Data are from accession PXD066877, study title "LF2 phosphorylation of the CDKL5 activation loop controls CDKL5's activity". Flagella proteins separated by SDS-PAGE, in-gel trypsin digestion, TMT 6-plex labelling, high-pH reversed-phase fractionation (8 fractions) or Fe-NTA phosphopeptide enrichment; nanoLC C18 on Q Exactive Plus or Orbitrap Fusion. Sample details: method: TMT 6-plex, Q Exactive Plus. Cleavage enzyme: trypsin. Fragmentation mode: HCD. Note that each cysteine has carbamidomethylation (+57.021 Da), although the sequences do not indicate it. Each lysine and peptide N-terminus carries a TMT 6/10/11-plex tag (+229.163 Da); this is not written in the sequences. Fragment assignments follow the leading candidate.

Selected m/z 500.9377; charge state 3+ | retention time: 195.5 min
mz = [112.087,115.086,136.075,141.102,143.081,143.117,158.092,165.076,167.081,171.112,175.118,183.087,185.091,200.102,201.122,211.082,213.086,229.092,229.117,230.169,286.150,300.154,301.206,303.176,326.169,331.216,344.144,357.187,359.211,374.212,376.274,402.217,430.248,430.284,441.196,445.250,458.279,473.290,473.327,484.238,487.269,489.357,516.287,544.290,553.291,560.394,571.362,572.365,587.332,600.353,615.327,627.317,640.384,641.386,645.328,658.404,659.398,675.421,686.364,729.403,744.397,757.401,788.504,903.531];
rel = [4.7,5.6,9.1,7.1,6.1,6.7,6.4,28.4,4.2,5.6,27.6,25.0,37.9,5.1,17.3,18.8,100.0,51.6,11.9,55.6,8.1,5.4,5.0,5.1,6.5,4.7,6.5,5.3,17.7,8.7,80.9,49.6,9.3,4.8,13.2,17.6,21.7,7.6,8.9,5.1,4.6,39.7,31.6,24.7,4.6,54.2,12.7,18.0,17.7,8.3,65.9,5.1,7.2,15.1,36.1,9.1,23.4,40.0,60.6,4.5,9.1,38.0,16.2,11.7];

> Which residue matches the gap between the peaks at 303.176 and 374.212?
The peaks are 71.036 apart, matching alanine (A) with residue mass 71.037.

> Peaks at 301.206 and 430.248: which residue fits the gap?
Delta = 129.042; match: glutamate (E) (residue mass 129.043).

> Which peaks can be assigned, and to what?
y1 +R = 175.118 | y2 +Q = 303.176 | y3 +A = 374.212 | y4 +A = 445.250 | y5 +A = 516.287 | y6 +E = 645.328 | y7 +V = 744.397 | b1 +A = 301.206 | b2 +E = 430.248 | b3 +G = 487.269 | b4 +G = 544.290 | b5 +A = 615.327 | b6 +A = 686.364 | b7 +A = 757.401 | y1-NH3 = 158.092 | y2-NH3 = 286.150 | y3-NH3 = 357.187 | y6-H2O = 627.317 | a5 = 587.332 | a7 = 729.403 | int. GAA = 200.102 | int. AVE = 300.154 | R-NH3 immonium = 112.087 | whole tag = 230.169

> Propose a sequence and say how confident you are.
AEGGAAAVEAAAQR 0.99

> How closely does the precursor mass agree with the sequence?
A theoretical m/z of 500.9371 puts the error at +1.2 ppm.